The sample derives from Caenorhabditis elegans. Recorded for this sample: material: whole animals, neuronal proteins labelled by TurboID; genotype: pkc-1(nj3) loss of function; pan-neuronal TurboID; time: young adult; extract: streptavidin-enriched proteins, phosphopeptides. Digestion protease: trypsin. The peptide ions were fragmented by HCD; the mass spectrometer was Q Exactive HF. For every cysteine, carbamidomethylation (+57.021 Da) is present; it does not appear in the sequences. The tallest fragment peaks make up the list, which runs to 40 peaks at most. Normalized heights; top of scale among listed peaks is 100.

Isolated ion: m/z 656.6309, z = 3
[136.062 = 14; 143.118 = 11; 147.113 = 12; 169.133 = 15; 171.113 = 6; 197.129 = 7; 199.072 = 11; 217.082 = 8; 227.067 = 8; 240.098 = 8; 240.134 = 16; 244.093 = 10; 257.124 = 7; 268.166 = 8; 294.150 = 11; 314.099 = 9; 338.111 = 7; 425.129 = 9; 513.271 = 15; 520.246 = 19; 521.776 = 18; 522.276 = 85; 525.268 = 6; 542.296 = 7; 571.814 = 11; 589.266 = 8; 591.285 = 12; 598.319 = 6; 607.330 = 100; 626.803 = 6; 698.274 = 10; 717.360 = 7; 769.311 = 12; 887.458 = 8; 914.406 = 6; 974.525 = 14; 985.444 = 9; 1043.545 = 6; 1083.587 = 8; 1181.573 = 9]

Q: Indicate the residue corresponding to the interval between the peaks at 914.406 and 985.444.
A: Difference 71.038, in line with alanine (A) (residue mass 71.037).

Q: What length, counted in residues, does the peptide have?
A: Its length is 17 residues.

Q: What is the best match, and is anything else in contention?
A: QDSEQQAPVAVKS[+79.9663]PEM[+15.9949]K (prob. 99%)

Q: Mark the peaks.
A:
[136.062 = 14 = ?; 143.118 = 11 = ?; 147.113 = 12 = y1; 169.133 = 15 = ?; 171.113 = 6 = ?; 197.129 = 7 = ?; 199.072 = 11 = ?; 217.082 = 8 = ?; 227.067 = 8 = b2-NH3; 240.098 = 8 = ?; 240.134 = 16 = ?; 244.093 = 10 = b2; 257.124 = 7 = ?; 268.166 = 8 = APV internal; 294.150 = 11 = y2; 314.099 = 9 = b3-NH3; 338.111 = 7 = ?; 425.129 = 9 = ?; 513.271 = 15 = ?; 520.246 = 19 = y4; 521.776 = 18 = ?; 522.276 = 85 = ?; 525.268 = 6 = ?; 542.296 = 7 = y10-H3PO4^2+; 571.814 = 11 = ?; 589.266 = 8 = y5-H3PO4; 591.285 = 12 = y10^2+; 598.319 = 6 = ?; 607.330 = 100 = ?; 626.803 = 6 = y11^2+; 698.274 = 10 = b6-H2O; 717.360 = 7 = y6-H3PO4; 769.311 = 12 = b7-H2O; 887.458 = 8 = y8-H3PO4; 914.406 = 6 = y7; 974.525 = 14 = ?; 985.444 = 9 = y8; 1043.545 = 6 = ?; 1083.587 = 8 = y10-H3PO4; 1181.573 = 9 = y10]